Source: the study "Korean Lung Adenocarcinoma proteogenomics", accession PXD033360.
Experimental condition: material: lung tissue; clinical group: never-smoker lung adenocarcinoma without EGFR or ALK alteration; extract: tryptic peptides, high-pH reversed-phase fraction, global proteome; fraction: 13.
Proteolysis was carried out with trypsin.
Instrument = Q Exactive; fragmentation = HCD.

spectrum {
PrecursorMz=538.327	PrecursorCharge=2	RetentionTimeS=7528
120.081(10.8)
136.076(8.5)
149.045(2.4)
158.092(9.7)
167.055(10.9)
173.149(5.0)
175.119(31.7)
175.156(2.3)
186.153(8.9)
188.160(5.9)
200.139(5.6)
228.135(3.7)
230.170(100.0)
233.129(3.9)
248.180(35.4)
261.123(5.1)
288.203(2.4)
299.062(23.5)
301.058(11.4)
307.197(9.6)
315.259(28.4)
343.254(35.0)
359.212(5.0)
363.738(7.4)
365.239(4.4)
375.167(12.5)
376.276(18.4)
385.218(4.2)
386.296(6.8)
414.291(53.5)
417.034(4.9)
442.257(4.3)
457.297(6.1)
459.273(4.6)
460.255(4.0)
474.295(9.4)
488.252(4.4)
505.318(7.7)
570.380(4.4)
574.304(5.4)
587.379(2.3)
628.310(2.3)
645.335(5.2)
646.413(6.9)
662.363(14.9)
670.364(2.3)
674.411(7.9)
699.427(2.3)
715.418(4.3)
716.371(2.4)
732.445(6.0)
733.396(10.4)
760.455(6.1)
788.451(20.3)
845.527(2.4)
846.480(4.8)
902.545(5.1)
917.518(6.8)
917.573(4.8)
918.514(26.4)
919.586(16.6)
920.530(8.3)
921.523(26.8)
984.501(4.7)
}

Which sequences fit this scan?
{"[TMT6plex]-LAPYNIR": "95%"}

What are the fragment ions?
136.076 (Imm-Y), 158.092 (y1-NH3+), 175.119 (y1+), 230.170 (intact tag), 288.203 (y2+), 315.259 (a1+), 343.254 (b1+), 375.167 (int(PYN)), 385.218 (y3-NH3+), 386.296 (a2+), 414.291 (b2+), 488.252 (int(PYNI)), 645.335 (y5-NH3+), 646.413 (a4+), 662.363 (y5+), 674.411 (b4+), 716.371 (y6-NH3+), 733.396 (y6+), 760.455 (a5+), 788.451 (b5+)

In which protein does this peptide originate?
Zinc finger protein 185 (ZNF185, O15231), residues 144 to 150.

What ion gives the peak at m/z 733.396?
The ion at m/z 733.396 is y6+, corresponding to the last 6 residues (APYNIR), charge 1+.